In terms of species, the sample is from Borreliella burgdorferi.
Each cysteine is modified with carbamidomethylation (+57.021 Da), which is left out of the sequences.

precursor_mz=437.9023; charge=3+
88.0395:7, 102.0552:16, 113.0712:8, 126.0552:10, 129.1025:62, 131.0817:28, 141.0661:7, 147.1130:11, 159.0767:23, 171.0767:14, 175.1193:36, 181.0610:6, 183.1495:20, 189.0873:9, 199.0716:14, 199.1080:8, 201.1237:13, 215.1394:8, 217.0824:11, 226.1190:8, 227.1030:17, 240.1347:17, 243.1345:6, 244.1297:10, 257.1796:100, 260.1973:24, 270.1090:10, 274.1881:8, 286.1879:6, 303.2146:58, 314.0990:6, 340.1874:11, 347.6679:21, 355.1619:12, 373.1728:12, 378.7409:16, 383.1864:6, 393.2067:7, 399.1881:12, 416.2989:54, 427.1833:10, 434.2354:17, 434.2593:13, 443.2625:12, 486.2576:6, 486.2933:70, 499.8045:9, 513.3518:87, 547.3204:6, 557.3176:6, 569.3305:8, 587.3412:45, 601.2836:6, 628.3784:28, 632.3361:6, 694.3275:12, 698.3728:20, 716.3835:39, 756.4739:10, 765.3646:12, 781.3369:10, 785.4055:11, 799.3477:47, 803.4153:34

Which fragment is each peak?
y1 +R = 175.1193, y2 +K = 303.2146, y3 +I = 416.2989, y4 +P = 513.3518, y4++ = 257.1796, y5 +D = 628.3784, y6 +K = 756.4739, y6++ = 378.7409, y7++ +E = 443.2625, y8++ +L = 499.8045, y9++ +D = 557.3176, b2 +(pyro)-ES = 199.0716, b3 +D = 314.0990, b4 +L = 427.1833, b7 +EKD = 799.3477, y2-NH3 = 286.1879, y7-H2O++ = 434.2593, b2-H2O = 181.0610, b7-H2O = 781.3369, a2 = 171.0767, a4 = 399.1881, int(LE-CO) = 215.1394, int(LE) = 243.1345, int(KD) = 244.1297, int(EKD-H2O) = 355.1619, int(EKD) = 373.1728, int(DLEK) = 486.2576, immonium D = 88.0395, immonium E = 102.0552

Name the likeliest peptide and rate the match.
(pyro)-ESDLEKDPIKR
Reliability: 99%
Also possible: n/a

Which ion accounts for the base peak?
m/z 257.1796 is labelled y4++, which refers to the last 4 residues (PIKR), charge 2+.